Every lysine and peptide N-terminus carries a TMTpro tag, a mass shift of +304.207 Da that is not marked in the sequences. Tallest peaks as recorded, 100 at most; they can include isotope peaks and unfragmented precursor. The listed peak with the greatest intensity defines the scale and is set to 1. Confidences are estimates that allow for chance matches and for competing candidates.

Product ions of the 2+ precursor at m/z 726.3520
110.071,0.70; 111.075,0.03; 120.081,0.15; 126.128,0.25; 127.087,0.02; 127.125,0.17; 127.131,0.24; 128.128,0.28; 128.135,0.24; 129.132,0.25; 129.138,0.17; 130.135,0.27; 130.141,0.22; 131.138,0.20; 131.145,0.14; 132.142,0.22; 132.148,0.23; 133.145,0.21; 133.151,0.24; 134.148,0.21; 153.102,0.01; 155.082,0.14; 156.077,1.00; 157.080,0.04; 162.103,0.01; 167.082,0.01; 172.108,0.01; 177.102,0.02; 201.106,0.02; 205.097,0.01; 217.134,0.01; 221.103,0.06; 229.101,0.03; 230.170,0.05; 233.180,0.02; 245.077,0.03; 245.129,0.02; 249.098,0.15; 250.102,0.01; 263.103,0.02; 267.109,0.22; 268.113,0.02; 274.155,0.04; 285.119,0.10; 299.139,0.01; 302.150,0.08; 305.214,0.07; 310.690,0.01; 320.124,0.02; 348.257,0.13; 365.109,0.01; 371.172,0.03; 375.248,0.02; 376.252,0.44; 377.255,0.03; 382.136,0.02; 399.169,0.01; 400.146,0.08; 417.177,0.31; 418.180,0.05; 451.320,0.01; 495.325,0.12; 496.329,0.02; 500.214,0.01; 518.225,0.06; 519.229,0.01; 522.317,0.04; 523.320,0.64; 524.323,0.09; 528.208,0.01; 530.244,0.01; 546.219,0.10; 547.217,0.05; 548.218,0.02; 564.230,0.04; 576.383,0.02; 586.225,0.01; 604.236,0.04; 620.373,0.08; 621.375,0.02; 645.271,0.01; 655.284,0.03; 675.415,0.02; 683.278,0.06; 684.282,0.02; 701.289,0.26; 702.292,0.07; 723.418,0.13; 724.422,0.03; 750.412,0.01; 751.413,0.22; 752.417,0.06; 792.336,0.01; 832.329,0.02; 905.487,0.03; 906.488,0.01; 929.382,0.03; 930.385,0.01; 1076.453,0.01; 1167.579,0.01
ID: AFPMPGFDEH [confident, 99%]
Mods: only the fixed ones
Formula: C61[13C]7H95N13[15N]2O18S
Calculated monoisotopic mass: 1450.6876 Da
Mass error: +1.3 ppm
Share of listed intensity explained: 93%
Bond coverage: 9 of 9
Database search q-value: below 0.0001
Protein match: Serine hydroxymethyltransferase, mitochondrial (SHMT2, P34897)
Organism: Homo sapiens
Measured neutral mass: 1450.689 Da
Order not shown by the fragments: none
Labelled peaks:
ion	m/z
imm(H)	110.071
imm(H) isotope	111.075
imm(F)	120.081
tag reporter	126.128
PG-CO internal	127.087
tag reporter	127.125
tag reporter	127.131
tag reporter	128.128
tag reporter	128.135
tag reporter	129.132
tag reporter	129.138
tag reporter	130.135
tag reporter	130.141
tag reporter	131.138
tag reporter	131.145
tag reporter	132.142
tag reporter	132.148
tag reporter	133.145
tag reporter	133.151
tag reporter	134.148
PG internal	155.082
y1	156.077
y1 isotope	157.080
GF-CO internal	177.102
PM-CO internal	201.106
GF internal	205.097
FP-CO internal	217.134
PM internal	229.101
DE internal	245.077
FP internal	245.129
FD internal	263.103
y2-H2O	267.109
y2-H2O isotope	268.113
y2	285.119
PGF internal	302.150
cleaved tag	305.214
GFD internal	320.124
a1	348.257
b1	376.252
b1 isotope	377.255
y3-H2O	382.136
y3	400.146
PGFD internal	417.177
PGFD internal isotope	418.180
a2	495.325
a2 isotope	496.329
b2	523.320
b2 isotope	524.323
PMPGF internal	530.244
PGFDE internal	546.219
PGFDE internal isotope	547.217
PGFDE internal 2nd isotope	548.218
y5-H2O	586.225
y5	604.236
b3	620.373
b3 isotope	621.375
PMPGFD internal	645.271
y6-H2O	683.278
y6-H2O isotope	684.282
y6	701.289
y6 isotope	702.292
a4	723.418
a4 isotope	724.422
b4	751.413
b4 isotope	752.417
y7	832.329
b6	905.487
b6 isotope	906.488
y8	929.382
y8 isotope	930.385
y9	1076.453
b8	1167.579

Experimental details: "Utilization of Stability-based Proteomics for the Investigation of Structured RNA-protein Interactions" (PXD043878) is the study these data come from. Biological source: Homo sapiens. Experimental condition: strain: LNCaP; material: nuclear lysate. The digest was prepared with trypsin. Measured on Orbitrap Exploris 480 (HCD).